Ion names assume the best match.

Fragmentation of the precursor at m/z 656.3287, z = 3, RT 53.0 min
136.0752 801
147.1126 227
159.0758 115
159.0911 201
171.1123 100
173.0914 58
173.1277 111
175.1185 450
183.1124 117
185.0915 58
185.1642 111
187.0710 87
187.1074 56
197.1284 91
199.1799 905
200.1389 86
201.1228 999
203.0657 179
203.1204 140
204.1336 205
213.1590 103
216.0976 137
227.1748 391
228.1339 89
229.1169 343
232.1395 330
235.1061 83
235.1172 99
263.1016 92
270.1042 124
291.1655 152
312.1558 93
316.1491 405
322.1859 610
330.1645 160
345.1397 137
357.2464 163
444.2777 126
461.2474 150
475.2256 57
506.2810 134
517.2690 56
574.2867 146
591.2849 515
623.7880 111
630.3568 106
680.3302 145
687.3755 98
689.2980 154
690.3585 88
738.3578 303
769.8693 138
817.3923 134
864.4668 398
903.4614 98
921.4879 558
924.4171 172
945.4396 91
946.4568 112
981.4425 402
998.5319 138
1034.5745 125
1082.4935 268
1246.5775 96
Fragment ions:
175.1185 → y1+
232.1395 → y2+
475.2256 → y4+
687.3755 → y6+
921.4879 → y8+
461.2474 → y8++
1034.5745 → y9+
769.8693 → y14++
203.0657 → b2+
316.1491 → b3+
Peptide: SDLLC[Carbamidomethyl]GTEGLPHLVAD[Carbamidomethyl]GR (prob. 0.65); alternatively SDLLC[Carbamidomethyl]GTEGLPH[Carbamidomethyl]LVADGR (prob. 0.05)
Localization is not certain.
Neutral mass: 1965.964 Da

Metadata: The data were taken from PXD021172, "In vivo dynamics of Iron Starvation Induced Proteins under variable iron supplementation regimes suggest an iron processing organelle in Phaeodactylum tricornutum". The biological source of the sample is Phaeodactylum tricornutum. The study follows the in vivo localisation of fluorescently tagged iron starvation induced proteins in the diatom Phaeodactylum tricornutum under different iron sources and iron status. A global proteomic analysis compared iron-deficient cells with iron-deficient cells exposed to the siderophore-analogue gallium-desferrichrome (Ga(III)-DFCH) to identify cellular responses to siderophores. Sample details: material: cells. The proteins were cleaved with trypsin. Recorded on Q Exactive Plus.